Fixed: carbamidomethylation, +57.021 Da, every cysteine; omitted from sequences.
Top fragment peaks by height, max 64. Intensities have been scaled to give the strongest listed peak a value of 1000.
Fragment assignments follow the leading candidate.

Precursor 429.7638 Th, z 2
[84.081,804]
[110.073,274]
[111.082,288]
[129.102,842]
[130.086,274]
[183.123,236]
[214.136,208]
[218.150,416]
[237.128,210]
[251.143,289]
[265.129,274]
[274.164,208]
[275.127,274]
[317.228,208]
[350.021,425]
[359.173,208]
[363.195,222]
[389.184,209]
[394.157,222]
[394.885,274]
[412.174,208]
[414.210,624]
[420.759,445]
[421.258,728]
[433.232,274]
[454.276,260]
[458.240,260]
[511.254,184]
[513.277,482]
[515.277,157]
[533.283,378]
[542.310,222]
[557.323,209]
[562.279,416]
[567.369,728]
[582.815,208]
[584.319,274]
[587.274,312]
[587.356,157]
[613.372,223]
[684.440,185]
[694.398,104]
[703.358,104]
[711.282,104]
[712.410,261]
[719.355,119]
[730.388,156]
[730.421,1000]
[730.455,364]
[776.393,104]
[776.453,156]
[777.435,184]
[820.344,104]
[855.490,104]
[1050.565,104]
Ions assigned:
* 84.08 = immonium K-17
* 110.07 = immonium H
* 129.10 = y1-18
* 130.09 = y1-17
* 218.15 = y2
* 414.21 = int YIH
* 420.76 = p-18(2+)
* 421.26 = p-17(2+)
* 454.28 = y4
* 542.31 = b4
* 567.37 = y5
* 694.40 = b6-18
* 712.41 = b6
* 730.42 = y6
Putative IDs:
1. KYIHVAK, 0.99
Theoretical neutral mass: 857.5123 Da
Error: +0.8 ppm
Backbone bonds with an ion: 6 of 6
Observed mass: 857.513 Da
Order taken from the database: none

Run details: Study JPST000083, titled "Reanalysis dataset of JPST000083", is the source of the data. Sample source (organism): Homo sapiens. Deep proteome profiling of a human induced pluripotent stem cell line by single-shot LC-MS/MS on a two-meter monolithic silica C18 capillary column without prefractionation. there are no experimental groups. Experimental condition: strain: 414C2 induced pluripotent stem cell line; material: cells. The proteins underwent trypsin digestion. The mass spectrometer used for acquisition was TripleTOF 5600.